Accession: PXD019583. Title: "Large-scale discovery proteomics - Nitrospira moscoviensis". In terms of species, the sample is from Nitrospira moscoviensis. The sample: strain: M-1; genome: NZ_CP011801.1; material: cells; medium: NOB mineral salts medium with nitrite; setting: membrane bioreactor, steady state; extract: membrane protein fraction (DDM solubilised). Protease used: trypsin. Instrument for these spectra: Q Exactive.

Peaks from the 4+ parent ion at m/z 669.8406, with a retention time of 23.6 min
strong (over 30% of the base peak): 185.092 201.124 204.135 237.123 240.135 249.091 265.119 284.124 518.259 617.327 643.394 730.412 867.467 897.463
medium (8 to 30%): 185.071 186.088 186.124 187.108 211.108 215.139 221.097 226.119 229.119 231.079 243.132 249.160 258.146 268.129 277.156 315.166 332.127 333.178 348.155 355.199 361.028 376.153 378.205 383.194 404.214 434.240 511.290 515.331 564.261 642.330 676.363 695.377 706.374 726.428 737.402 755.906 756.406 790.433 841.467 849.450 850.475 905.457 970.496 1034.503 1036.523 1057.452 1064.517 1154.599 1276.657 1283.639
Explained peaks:
- 185.09: b2-CH4SO
- 186.09: NA internal
- 186.12: y2-H2O
- 187.11: y2-NH3
- 204.14: y2
- 221.10: a2
- 231.08: b2-H2O
- 237.12: TY-CO internal
- 240.14: EK-H2O internal
- 249.09: b2
- 249.16: YL-CO internal
- 258.15: EK internal
- 265.12: TY internal
- 277.16: YL internal
- 284.12: PAD internal
- 315.17: y3-H2O
- 332.13: b3-H2O
- 333.18: y3
- 355.20: EKP internal
- 378.21: TYL internal
- 383.19: PADV internal
- 404.21: y4
- 434.24: y8++
- 511.29: PADVK internal
- 518.26: y5
- 617.33: y6
- 642.33: y11++
- 706.37: y12++
- 730.41: y7
- 755.91: y13++
- 756.41: y13++ iso1
- 867.47: y8
- 897.46: y16++
- 1036.52: y9-NH3
- 1154.60: y10
- 1283.64: y11
Best candidate: M(+15.99)TTYLEKPADVKETWHLVNAEGK 99%
Modified residues: oxidation on M1
Chemical formula: C119H186N30O38S
Precursor error: +2.5 ppm
Backbone bonds with an ion: 13 of 22
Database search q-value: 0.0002
From protein: Large ribosomal subunit protein uL13 (rplM, A0A0K2GC42)
Residues: 1-23
Protein's organism: Nitrospira moscoviensis
Measured neutral mass: 2675.333 Da